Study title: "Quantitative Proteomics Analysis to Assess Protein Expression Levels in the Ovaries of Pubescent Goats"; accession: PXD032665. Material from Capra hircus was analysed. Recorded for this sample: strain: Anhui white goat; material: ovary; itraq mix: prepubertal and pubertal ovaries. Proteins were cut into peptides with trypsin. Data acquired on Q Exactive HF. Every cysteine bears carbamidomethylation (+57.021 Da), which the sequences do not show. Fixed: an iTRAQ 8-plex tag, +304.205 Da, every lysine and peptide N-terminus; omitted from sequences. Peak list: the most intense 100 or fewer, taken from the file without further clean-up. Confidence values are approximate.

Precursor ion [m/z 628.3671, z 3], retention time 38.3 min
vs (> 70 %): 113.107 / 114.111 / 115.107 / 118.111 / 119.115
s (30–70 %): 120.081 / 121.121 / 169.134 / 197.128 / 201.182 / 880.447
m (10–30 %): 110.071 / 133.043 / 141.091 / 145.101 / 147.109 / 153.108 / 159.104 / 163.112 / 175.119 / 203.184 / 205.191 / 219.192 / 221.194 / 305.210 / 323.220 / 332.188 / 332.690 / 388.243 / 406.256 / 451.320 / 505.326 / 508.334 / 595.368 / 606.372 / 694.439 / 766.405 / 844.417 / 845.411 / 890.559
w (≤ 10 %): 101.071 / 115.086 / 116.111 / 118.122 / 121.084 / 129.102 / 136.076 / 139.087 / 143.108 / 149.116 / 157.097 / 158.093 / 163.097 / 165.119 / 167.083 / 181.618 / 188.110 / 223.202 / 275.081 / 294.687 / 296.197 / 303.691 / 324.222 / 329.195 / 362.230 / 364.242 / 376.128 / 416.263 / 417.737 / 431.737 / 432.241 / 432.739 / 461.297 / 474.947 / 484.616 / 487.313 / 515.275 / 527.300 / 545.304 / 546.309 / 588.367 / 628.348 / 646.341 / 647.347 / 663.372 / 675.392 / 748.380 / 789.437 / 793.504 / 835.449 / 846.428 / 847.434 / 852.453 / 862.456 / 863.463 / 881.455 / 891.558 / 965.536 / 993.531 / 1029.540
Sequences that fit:
1) TVTCNIPVVSGK (prob. 0.99)
Calculated monoisotopic mass: 1882.0807 Da | Error: -0.7 ppm | Intensity explained: 53% | Bond coverage: 11 of 11 | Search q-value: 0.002 | Protein match: Fibrinogen beta chain (FGB, A0A452ENA3) | Position in protein: 231-242 | Protein's organism: Capra hircus
Peak annotations:
113.107: reporter ion
114.111: reporter ion
115.107: reporter ion
116.111: reporter ion
118.111: reporter ion
118.122: reporter ion
119.115: reporter ion
121.121: reporter ion
133.043: immonium C(cam)
296.197: PVV internal
305.210: cleaved tag
376.128: TCN internal
406.256: b1
451.320: y1
487.313: b2-H2O
505.326: b2
508.334: y2
588.367: b3-H2O
595.368: y3
606.372: b3
694.439: y4
766.405: b4
793.504: y5
852.453: a5
880.447: b5
881.455: b5 isotope
890.559: y6
891.558: y6 isotope
965.536: a6
993.531: b6